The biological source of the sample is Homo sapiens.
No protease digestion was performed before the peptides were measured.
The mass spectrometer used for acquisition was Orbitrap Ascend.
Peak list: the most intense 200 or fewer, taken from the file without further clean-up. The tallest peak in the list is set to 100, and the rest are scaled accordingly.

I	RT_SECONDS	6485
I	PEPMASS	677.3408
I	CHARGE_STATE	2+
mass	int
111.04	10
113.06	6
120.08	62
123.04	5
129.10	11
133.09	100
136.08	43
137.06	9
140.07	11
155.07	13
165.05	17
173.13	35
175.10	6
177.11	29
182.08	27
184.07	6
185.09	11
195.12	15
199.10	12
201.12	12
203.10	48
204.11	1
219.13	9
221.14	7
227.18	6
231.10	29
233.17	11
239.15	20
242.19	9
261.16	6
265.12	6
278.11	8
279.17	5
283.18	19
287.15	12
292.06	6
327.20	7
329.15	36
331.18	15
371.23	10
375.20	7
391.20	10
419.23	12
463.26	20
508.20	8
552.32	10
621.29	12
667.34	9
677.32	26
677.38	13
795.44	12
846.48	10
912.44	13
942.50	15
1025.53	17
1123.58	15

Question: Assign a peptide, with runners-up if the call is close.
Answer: TEYNLKYLFY
Confidence: secure, 99%

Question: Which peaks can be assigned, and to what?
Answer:
imm(F)	120.08
imm(Y)	136.08
y1	182.08
a2	203.10
a2 M+1	204.11
b2	231.10
y2	329.15
internal YNL	391.20
b4	508.20
internal KYLF	552.32
b5	621.29
y6	846.48
b7	912.44
b8	1025.53
y8	1123.58

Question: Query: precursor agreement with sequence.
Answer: Calculated m/z: 677.3399; error: +1.3 ppm.

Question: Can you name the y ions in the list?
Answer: y1, y2, y6 and y8.

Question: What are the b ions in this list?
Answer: b2, b4, b5, b7 and b8.

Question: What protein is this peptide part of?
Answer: Group 10 secretory phospholipase A2 (PLA2G10, O15496), residues 143 to 152.